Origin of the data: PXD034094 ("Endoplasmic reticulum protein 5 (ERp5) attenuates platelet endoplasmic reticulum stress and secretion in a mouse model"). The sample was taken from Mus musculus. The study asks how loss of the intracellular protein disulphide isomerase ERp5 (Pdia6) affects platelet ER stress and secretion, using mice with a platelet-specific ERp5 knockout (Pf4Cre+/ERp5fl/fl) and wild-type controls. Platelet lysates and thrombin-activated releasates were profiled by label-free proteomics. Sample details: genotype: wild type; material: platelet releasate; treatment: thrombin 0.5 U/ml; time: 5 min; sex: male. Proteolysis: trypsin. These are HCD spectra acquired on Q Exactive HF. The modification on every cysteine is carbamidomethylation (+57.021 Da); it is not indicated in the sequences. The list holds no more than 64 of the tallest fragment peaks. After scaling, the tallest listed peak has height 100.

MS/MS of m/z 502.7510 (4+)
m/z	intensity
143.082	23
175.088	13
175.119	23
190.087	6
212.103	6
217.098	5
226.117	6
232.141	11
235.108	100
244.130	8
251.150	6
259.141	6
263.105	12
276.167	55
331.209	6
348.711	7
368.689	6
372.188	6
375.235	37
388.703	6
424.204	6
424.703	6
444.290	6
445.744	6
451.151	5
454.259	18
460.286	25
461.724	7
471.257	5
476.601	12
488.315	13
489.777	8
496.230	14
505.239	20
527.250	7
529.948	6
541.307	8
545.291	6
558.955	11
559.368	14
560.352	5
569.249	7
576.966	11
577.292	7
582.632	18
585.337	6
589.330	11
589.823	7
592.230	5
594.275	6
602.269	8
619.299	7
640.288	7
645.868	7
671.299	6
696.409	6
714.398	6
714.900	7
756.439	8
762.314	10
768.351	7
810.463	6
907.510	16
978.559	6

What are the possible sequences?
DFASCHLAQAPNHVVVSR [0.99]

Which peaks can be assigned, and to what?
y_1: 175.12
internal-PN: 212.10
a_2: 235.11
internal-HL: 251.15
b_2: 263.11
y_6++: 348.71
y_8-NH3++: 445.74
y_8++: 454.26
y_4: 460.29
y_13+++: 476.60
y_9++: 489.78
y_14+++: 529.95
y_10-NH3++: 545.29
y_15+++: 558.96
y_16+++: 582.63
y_11++: 589.33
y_12++: 645.87
y_6: 696.41
y_13++: 714.40
y_13++ isotope: 714.90
y_7: 810.46
y_8: 907.51
y_9: 978.56

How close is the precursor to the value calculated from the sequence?
Using the theoretical m/z of 502.7509, one obtains an error of +0.2 ppm.

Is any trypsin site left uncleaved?
No missed cleavages.